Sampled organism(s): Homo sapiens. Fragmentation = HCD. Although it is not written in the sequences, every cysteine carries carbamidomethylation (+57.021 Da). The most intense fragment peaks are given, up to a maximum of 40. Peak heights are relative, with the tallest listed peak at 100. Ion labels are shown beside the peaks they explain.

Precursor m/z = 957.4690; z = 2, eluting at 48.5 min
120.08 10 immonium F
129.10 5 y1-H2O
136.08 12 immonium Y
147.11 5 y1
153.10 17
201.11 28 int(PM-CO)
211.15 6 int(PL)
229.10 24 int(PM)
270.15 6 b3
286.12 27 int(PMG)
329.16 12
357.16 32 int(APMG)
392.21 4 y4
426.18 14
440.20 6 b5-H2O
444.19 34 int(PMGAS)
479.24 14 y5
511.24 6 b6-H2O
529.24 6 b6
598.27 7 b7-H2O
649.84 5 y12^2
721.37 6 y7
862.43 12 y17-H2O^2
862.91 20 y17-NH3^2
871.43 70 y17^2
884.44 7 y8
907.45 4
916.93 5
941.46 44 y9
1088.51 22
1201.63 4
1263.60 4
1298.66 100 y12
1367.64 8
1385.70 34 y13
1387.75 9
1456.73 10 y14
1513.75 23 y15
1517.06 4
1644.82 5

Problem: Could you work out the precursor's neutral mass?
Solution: By the relation M = (m/z − 1.00728) × 2, M is 1912.923 Da.

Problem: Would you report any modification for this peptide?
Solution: None to report.

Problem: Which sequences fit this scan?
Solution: TAPMGASPLFGYELSSGTK
Chance of being right: 99%
Not ruled out: none